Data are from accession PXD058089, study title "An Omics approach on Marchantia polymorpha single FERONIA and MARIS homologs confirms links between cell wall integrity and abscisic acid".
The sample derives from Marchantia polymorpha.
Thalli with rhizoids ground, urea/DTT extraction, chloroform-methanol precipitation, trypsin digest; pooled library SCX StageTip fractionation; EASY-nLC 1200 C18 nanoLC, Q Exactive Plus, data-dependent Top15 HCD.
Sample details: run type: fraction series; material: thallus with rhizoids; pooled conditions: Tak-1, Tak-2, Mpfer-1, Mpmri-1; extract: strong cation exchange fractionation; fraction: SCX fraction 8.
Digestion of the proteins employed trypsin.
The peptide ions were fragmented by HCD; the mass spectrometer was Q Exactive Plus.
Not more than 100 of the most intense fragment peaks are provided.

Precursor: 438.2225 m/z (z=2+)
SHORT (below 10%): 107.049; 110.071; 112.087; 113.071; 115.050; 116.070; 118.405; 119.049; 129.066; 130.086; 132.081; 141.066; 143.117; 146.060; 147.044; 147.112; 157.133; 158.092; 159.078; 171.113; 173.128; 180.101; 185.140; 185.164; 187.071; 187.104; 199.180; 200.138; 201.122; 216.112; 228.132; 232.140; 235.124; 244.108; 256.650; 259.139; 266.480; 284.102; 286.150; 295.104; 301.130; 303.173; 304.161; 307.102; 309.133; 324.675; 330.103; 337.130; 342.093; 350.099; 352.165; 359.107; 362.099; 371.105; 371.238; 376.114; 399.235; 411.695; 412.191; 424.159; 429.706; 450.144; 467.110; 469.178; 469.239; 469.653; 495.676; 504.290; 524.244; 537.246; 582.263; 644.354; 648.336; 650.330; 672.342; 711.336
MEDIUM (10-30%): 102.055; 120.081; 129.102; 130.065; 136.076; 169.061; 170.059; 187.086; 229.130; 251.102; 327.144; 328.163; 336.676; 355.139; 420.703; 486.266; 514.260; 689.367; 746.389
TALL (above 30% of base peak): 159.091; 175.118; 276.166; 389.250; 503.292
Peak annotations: y1 +R (175.118) | y2 +T (276.166) | y3 +I (389.250) | y4 +N (503.292) | y5 +W (689.367) | y6 +G (746.389) | b2 +EG (187.071) | y1-NH3 (158.092) | y2-NH3 (259.139) | y3-H2O (371.238) | y4-NH3 (486.266) | y5-NH3 (672.342) | y5-NH3 2+ (336.676) | b2-H2O (169.061) | b3-H2O (355.139) | b4-H2O (469.178) | b5-H2O (582.263) | a1 (102.055) | a2 (159.078) | prec-NH3 2+ (429.706) | NI-CO internal (200.138) | GW-CO internal (216.112) | NI internal (228.132) | GW internal (244.108) | WN internal (301.130) | imm(R-NH3) (112.087) | imm(W) (159.091)
Interpretation: EGWNITR
Conf.: high, 99%
Formula: C38H58N12O12
Monoisotopic mass: 874.4297 Da
Bond coverage: 6 of 6
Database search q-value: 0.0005
Observed mass: 874.430 Da